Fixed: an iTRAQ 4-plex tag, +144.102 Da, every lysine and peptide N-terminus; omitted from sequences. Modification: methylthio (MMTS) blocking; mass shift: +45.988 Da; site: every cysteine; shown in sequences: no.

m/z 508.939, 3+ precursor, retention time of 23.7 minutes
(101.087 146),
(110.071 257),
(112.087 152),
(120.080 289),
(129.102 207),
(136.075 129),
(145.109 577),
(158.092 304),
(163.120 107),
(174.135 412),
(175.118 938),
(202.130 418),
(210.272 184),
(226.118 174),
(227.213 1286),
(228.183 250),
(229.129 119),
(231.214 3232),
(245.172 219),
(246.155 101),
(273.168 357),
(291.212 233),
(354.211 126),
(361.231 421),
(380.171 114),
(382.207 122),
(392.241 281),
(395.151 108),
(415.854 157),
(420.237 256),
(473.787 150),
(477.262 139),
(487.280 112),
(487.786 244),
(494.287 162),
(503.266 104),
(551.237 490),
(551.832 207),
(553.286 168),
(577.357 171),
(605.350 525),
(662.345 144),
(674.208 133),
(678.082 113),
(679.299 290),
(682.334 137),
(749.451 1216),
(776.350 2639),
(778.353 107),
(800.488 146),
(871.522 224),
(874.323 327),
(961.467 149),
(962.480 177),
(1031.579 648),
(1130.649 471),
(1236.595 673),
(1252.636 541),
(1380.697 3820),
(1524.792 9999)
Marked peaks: y_1 +R = 175.118 | y_2 +A = 246.155 | y_3 +C = 395.151 | y_5 +GV = 551.237 | y_6 +Q = 679.299 | y_7 +P = 776.350 | y_9^2+ +GK = 553.286 | y_10 +F = 1252.636 | y_11^2+ +A = 662.345 | b_1 +G = 202.130 | b_2 +A = 273.168 | b_3 +F = 420.237 | b_4 +G = 477.262 | b_5 +K = 749.451 | b_7^2+ +PQ = 487.786 | b_8 +G = 1031.579 | b_9 +V = 1130.649 | y_1-NH3 = 158.092 | y_2-NH3 = 229.129 | y_7-NH3^2+ = 380.171 | a_1 = 174.135 | a_2 = 245.172 | a_3 = 392.241 | p-NH3^3+ = 503.266 | p = 1524.792 | PQGV internal = 382.207 | R-NH3 immonium = 112.087 | F immonium = 120.080 | intact tag = 145.109
ID: GAFGKPQGVCAR
Probability: 99%
Lower-ranked matches: nothing close
Molecular formula: C60[13C]6H109N19[15N]2O16S2; Share of listed intensity explained: 61%; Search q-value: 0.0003

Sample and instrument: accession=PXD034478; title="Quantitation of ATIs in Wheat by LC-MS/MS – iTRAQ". Organisms in this study: Triticum aestivum and Triticum turgidum subsp. durum. Sample conditions: material: wholemeal flour (grain); extract: total extractable protein (50% 1-propanol, Tris-HCl, DTT), tryptic peptides; itraq mix: control cultivar (114, 116) and ATI-silenced line (115, 117). Proteolysis: trypsin. Instrument: Q Exactive HF.